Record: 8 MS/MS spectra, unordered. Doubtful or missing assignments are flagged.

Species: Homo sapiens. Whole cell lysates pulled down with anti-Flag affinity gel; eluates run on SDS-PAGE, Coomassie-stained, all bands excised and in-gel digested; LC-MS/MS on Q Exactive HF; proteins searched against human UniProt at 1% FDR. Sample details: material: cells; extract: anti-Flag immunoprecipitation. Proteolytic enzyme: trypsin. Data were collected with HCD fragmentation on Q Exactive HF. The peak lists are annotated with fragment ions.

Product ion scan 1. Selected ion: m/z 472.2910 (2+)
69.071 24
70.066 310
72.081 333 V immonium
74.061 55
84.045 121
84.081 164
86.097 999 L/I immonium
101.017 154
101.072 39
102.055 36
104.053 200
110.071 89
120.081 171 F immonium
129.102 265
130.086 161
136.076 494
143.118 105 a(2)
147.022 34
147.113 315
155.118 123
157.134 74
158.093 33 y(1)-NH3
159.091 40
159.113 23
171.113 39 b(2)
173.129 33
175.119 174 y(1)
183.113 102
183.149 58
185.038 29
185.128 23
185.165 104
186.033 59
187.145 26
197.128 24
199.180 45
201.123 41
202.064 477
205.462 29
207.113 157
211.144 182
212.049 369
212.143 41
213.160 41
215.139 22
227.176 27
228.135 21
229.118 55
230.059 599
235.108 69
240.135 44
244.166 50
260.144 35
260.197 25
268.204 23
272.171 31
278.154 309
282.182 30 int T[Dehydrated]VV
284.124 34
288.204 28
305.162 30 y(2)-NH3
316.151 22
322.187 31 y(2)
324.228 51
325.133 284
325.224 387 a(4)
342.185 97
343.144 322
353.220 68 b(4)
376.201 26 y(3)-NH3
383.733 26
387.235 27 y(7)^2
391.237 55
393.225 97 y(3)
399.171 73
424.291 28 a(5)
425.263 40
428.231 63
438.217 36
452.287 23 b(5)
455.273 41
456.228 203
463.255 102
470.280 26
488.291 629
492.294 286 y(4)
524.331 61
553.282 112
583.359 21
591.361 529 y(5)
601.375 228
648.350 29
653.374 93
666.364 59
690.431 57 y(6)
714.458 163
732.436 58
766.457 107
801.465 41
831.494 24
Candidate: GLT[Dehydrated]VVVAFR
Probability: 0.75
Alternative assignments: n/a

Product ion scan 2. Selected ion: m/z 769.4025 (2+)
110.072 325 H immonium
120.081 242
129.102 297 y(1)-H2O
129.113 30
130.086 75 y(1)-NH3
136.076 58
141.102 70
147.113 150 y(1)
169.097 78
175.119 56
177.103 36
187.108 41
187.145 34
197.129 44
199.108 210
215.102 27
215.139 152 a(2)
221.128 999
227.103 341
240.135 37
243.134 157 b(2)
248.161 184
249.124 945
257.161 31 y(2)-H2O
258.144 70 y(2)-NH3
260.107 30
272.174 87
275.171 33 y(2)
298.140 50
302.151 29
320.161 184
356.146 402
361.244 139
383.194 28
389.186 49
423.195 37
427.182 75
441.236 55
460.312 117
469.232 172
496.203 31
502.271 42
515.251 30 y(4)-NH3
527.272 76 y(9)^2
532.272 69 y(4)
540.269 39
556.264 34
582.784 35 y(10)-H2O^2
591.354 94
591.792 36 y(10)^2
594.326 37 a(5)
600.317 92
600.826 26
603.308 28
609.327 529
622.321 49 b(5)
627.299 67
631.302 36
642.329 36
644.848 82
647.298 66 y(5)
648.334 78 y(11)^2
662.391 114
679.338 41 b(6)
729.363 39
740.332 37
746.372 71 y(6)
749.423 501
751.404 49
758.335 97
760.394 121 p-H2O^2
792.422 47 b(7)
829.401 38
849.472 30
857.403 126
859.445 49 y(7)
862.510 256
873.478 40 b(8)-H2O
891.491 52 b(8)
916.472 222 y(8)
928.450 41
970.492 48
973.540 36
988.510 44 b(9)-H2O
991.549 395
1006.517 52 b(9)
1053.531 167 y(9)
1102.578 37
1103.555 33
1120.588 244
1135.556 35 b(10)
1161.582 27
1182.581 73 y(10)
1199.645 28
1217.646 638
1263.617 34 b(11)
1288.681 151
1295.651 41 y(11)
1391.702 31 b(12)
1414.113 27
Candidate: EIIEHGLVDEQQK
Probability: 0.99
Alternative assignments: n/a
Mods: none
Theoretical neutral mass: 1536.7784 Da
Residues whose order the peaks leave open: E1-I2
Probable second peptide in the scan: TFAPEEISAMVLTK (2+), giving 248.161 = y(2) | 249.124 = b(2) | 320.161 = b(3) | 361.244 = y(3) | 460.312 = y(4) | 591.354 = y(5) | 662.391 = y(6) | 749.423 = y(7) | 862.510 = y(8) | 991.549 = y(9) | 1120.588 = y(10) | 1217.646 = y(11) | 1288.681 = y(12)

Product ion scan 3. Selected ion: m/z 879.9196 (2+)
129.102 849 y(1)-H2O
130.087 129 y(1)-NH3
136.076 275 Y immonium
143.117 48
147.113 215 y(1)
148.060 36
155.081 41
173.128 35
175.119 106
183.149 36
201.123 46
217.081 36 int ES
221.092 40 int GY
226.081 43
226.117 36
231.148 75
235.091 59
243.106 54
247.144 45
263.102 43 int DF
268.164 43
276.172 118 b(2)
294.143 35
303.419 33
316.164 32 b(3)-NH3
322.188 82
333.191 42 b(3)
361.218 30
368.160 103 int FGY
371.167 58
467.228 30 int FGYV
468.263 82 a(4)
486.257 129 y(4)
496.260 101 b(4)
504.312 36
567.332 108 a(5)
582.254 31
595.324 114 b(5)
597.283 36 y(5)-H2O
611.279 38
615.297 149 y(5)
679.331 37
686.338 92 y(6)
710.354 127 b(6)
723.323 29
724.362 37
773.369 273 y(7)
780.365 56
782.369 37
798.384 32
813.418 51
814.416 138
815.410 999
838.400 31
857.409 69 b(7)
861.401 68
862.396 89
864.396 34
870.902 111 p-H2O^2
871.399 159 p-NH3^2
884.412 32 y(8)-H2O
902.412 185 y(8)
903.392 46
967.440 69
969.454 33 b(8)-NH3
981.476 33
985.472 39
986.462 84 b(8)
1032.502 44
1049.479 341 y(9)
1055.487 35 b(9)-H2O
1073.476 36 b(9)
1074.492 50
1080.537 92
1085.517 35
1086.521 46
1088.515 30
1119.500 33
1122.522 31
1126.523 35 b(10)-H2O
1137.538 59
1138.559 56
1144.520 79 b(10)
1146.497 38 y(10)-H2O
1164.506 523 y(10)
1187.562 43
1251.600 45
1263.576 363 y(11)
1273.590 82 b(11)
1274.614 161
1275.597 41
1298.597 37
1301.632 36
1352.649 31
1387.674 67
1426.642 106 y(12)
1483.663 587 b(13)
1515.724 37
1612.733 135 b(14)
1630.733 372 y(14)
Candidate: KFGYVDFESAED[Dehydrated]LEK
Probability: 0.60
Alternative assignments: KFGYVDFESAEDLE[Dehydrated]K - 0.25
The site of the modification is ambiguous.

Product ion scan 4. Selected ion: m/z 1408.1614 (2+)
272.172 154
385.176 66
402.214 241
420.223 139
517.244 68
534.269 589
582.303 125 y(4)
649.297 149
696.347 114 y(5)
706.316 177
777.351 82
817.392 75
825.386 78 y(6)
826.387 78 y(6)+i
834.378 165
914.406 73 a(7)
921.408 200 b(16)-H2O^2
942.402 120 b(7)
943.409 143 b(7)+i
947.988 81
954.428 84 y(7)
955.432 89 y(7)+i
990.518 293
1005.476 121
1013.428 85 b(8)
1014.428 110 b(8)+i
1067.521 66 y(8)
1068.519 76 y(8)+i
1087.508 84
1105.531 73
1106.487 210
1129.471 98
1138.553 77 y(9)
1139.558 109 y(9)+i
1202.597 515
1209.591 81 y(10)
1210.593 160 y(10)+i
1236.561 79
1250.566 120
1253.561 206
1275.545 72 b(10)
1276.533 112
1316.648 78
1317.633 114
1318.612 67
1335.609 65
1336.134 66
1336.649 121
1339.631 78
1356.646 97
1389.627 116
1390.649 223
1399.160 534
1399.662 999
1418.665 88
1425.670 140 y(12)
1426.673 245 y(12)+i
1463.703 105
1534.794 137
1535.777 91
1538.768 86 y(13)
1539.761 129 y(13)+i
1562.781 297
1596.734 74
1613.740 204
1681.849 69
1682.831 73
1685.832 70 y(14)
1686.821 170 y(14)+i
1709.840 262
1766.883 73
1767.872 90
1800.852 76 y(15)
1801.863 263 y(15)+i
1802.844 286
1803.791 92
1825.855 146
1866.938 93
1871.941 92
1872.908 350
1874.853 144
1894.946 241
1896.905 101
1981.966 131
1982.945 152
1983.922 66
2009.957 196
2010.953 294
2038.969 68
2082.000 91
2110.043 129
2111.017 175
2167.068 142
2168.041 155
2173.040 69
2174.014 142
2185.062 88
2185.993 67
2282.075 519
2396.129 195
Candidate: LSDYYYHADFLSEAALEENPYFR as its M+2 isotope
Probability: 0.90
Alternative assignments: n/a
Mods: none
Theoretical neutral mass: 2812.2657 Da
Residues whose order the peaks leave open: L1-H7, S12-E13, P20-R23

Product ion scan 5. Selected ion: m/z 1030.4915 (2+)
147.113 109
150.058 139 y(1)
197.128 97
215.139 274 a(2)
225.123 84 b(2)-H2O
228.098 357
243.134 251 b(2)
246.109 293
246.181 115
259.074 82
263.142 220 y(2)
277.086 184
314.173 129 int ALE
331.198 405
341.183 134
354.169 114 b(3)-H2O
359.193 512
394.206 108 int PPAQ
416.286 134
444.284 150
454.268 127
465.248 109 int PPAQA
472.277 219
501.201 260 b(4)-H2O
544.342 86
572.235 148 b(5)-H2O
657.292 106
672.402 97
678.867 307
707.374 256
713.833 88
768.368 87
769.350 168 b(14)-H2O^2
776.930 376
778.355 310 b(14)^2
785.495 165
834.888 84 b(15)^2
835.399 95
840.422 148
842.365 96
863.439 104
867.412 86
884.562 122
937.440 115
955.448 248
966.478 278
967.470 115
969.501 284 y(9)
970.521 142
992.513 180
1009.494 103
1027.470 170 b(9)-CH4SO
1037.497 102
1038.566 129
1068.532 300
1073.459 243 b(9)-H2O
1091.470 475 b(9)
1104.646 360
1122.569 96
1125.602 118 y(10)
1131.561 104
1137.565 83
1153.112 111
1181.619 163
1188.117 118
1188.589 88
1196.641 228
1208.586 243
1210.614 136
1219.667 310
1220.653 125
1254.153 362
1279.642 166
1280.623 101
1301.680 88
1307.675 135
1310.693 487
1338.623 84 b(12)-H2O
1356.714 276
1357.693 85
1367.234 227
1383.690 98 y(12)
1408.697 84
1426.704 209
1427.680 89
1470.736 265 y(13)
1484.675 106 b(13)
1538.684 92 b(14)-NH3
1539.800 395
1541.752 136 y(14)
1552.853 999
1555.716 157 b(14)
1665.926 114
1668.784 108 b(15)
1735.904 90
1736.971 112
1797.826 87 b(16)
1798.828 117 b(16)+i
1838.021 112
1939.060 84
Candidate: EIEM[Oxidation]ASEERPPAQALEIM
Probability: 0.99
Alternative assignments: n/a
Mods: oxidation on M4
Theoretical neutral mass: 2058.9602 Da
Residues whose order the peaks leave open: E1-I2, E3-M4, P10-Q13

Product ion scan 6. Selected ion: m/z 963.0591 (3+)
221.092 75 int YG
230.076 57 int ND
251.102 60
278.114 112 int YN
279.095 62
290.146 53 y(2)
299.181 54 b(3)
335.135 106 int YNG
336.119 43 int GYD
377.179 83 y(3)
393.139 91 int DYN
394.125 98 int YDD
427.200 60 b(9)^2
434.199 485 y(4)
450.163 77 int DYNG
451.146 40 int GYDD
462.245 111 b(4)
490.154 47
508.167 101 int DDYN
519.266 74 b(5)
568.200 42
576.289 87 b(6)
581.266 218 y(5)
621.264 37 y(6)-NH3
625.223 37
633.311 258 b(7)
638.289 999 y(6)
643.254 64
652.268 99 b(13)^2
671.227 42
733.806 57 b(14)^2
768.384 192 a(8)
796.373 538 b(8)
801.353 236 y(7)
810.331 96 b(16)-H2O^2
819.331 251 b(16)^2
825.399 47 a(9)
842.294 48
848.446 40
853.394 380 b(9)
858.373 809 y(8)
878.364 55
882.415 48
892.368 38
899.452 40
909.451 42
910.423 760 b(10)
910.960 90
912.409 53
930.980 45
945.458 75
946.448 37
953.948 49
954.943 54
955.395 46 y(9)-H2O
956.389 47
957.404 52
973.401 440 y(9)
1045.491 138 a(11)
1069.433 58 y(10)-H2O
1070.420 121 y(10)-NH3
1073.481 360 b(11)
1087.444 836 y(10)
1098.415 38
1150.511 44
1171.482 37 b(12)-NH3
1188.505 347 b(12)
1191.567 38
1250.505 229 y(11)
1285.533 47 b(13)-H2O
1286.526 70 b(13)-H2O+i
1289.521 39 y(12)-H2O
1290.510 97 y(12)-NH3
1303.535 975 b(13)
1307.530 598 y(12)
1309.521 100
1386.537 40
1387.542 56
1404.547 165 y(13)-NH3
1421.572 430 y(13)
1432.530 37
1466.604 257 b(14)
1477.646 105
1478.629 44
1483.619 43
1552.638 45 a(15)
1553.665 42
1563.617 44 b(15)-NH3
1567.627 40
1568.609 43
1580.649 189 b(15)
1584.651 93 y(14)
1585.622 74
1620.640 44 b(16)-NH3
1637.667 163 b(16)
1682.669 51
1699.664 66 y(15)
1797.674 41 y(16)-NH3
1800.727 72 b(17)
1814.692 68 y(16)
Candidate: R[Methyl]GAYGGGYGGYDDYNGYNDGYGFGSDR
Probability: 0.85
Alternative assignments: n/a
Mods: methylation on R1
Theoretical neutral mass: 2886.1542 Da
Residues whose order the peaks leave open: R1-A3, D26-R27

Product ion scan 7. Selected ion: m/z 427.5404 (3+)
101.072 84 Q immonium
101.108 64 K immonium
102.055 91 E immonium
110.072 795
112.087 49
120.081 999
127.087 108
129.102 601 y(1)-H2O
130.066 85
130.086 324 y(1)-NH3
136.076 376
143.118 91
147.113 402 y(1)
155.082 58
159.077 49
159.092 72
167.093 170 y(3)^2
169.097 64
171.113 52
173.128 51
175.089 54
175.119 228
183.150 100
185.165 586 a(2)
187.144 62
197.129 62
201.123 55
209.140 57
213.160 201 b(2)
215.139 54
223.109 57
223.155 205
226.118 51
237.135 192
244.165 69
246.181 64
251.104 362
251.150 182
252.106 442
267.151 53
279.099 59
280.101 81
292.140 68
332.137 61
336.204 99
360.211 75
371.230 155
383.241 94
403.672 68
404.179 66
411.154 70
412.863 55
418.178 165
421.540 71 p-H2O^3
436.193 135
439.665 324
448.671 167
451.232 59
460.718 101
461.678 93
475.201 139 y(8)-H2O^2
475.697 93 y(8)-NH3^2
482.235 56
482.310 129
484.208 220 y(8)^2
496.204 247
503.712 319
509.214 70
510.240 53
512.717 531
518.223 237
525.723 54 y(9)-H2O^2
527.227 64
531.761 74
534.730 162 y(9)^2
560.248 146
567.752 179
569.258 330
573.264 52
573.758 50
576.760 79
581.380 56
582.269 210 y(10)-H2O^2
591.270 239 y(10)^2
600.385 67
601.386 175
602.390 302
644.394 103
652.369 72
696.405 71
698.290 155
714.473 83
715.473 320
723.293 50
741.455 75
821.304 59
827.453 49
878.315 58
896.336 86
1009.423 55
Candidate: VLTPEEQLADK and a calcium ion in place of two protons (+37.947 Da), position not fixed by the fragments
Probability: 0.90
Alternative assignments: n/a

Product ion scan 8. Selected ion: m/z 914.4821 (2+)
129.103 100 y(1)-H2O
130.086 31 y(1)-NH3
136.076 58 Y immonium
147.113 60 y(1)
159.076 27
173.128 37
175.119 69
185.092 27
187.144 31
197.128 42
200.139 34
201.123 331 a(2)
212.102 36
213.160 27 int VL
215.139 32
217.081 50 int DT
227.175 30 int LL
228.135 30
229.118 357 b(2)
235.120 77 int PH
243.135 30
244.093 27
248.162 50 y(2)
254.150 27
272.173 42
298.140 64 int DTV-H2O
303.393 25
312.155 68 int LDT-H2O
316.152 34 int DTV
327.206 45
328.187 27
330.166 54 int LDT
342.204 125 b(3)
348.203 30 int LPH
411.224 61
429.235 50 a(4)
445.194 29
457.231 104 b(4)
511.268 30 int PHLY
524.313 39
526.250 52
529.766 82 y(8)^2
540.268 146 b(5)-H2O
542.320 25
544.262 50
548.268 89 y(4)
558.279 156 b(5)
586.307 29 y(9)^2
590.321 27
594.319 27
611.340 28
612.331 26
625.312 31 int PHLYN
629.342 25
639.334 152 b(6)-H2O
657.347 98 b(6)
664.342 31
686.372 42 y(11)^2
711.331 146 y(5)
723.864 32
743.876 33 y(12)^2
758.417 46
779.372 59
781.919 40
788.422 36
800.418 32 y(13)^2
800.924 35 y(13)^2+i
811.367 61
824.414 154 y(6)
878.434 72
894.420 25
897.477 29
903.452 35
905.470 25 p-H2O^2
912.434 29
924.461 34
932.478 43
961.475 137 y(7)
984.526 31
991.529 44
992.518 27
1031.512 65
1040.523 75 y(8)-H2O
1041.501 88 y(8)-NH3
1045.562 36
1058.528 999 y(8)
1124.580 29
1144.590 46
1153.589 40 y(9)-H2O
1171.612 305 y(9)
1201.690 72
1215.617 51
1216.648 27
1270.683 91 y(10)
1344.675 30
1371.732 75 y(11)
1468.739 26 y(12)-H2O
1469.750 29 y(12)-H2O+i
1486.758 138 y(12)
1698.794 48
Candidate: DLLDTVLPHLYNE[Carbamidomethyl]TK
Probability: 0.75
Alternative assignments: n/a